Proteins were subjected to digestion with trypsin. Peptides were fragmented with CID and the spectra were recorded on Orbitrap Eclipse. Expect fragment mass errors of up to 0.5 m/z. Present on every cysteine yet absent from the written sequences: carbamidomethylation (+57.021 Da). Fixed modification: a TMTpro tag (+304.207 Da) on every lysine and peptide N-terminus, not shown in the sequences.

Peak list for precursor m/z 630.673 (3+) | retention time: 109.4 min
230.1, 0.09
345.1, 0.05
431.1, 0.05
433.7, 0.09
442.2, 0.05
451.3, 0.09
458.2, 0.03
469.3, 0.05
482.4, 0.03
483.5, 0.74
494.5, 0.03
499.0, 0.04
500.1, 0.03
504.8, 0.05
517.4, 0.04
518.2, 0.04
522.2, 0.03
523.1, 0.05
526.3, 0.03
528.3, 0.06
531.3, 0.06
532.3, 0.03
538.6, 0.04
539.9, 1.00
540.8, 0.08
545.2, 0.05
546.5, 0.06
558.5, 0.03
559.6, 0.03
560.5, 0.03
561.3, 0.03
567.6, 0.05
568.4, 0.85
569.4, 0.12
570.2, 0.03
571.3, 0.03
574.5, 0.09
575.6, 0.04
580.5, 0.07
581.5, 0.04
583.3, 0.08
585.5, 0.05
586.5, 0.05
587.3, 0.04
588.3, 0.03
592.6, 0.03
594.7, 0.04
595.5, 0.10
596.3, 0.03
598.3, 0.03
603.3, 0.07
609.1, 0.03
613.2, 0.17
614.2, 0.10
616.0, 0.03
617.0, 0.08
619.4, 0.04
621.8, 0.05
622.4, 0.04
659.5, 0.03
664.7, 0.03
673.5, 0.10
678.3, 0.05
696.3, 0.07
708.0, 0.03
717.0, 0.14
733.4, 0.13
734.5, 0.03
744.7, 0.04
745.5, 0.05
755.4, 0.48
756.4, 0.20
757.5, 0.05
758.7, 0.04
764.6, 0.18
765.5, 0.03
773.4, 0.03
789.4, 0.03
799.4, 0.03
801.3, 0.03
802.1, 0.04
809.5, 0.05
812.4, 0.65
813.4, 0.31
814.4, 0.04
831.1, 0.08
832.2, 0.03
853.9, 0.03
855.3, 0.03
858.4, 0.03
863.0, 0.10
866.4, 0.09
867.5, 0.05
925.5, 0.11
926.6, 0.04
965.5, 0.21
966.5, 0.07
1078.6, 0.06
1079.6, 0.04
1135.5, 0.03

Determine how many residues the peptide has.
It has 15 residues.

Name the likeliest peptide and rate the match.
ELMMGVLGPLSIDPN [0.99]

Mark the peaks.
539.9 = b7++, 568.4 = b8++, 483.5 = b6++, 812.4 = y8, 755.4 = y7, 813.4 = y8 iso1, 965.5 = b6, 756.4 = y7 iso1, 764.6 = b12-H2O++, 717.0 = b11++, 925.5 = y9, 673.5 = b10++, 230.1 = y2, 433.7 = b5++, 866.4 = b5, 831.1 = b13++, 617.0 = b9++, 966.5 = b6 iso1, 1078.6 = b7, 528.3 = y5-NH3, 345.1 = y3, 867.5 = b5 iso1, 678.3 = b3, 809.5 = b4, 545.2 = y5, 926.6 = y9 iso1, 1079.6 = b7 iso1, 458.2 = y4

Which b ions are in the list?
b3, b4, b5, b6, b7, b8, b9, b10, b11 and b13.